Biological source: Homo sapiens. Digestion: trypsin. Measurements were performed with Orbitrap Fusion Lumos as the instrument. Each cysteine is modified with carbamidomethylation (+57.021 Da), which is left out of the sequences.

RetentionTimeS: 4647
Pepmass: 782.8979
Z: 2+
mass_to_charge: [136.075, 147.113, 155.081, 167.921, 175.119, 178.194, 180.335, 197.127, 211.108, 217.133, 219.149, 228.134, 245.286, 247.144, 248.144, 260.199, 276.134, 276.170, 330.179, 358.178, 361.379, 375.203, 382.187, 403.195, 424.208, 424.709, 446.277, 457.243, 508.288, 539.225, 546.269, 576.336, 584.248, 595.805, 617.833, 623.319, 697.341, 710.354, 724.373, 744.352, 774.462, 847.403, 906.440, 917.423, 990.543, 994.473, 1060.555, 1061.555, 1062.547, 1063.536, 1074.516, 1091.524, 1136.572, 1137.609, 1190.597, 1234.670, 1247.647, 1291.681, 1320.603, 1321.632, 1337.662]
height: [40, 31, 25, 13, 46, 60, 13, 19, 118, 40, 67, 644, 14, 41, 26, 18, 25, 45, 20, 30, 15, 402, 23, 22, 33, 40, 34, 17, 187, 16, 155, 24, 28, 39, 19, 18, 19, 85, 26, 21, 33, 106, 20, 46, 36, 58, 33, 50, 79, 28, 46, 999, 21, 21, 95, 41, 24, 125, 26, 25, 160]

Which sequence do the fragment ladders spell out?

The 2+ precursor ion, m/z 782.8979, has neutral mass 1563.781 Da.

y ladder, read from the C-terminal end, beginning with water plus a proton (19.018):
y1 175.119: +156.101 = R
y? 508.288: +333.169 = residues not identified by this step
y? 623.319: +115.031 = D
y? 710.354: +87.035 = S
y? 847.403: +137.049 = H
y? 994.473: +147.070 = F
y? 1091.524: +97.051 = P
y? 1190.597: +99.073 = V
y? 1337.662: +147.065 = F
Last y -> MH+ (whole peptide): 227.13 = a gap that fits A + R, or L/I + N, or Q + V (order open)

b fragments, read from the N-terminus, starting with one proton (1.007):
b2 228.134: +227.127 = a gap that fits A + R, or L/I + N, or Q + V (order open)
b3 375.203: +147.069 = F

These singly charged ions give only part of the sequence: <gap 227.127>FVPFHSD<gap 333.169>R.

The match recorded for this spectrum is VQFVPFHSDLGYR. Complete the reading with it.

227.127 = VQ (calculated 227.127)
333.169 = LGY (calculated 333.169)
The peptide's calculated mass is 1563.783 Da.

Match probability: 99%
Fragment matches:
136.075 imm(Y)
175.119 y_1
197.127 VP internal
211.108 b_2-NH3
219.149 FV-CO internal
228.134 b_2
247.144 FV internal
276.134 QF internal
358.178 b_3-NH3
375.203 b_3
382.187 PFH internal
424.208 y_7^2
457.243 b_4-NH3
508.288 y_4
546.269 y_9^2
584.248 PFHSD internal
595.805 y_10^2
623.319 y_5
710.354 y_6
847.403 y_7
994.473 y_8
1091.524 y_9
1190.597 y_10
1337.662 y_11